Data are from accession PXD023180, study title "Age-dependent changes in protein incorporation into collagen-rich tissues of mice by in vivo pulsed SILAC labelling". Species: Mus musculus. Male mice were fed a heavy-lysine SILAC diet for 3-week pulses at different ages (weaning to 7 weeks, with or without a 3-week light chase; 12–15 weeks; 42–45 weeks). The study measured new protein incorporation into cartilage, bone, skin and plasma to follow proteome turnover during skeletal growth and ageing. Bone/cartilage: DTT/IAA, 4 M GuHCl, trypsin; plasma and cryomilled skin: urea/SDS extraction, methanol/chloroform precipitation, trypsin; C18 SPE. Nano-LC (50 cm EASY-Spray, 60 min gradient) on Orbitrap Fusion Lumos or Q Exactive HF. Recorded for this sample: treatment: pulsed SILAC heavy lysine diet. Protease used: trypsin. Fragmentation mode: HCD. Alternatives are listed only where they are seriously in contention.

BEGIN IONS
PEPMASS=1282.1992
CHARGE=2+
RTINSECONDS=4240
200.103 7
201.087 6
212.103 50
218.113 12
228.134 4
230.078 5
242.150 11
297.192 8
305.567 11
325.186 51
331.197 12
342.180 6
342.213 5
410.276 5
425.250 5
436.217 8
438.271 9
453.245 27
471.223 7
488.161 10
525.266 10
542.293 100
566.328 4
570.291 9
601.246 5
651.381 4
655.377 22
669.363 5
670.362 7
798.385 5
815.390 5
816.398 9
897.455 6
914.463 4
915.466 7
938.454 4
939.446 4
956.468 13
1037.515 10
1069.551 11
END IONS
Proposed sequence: NDEELNKLLGGVTIAQGGVLPNIQA (high, 90%)
Modified residues: none | Calculated monoisotopic mass: 2562.3653 Da | Explained intensity: 75% | Bond coverage: 9 of 24 | Specificity: one end was not made by the enzyme
Identified fragments: 542.293 is y5; 325.186 is int. LPN; 212.103 is int. PN; 453.245 is int. PNIQ; 655.377 is y6; 956.468 is b8; 218.113 is y2; 331.197 is y3; 242.150 is int. IQ; 1069.551 is b9; 525.266 is y5-NH3; 488.161 is b4; 438.271 is int. LPNI; 200.103 is y2-H2O; 201.087 is y2-NH3; 342.180 is int. QGGV; 230.078 is b2; 601.246 is b5; 938.454 is b8-H2O; 228.134 is int. LN; 939.446 is b8-NH3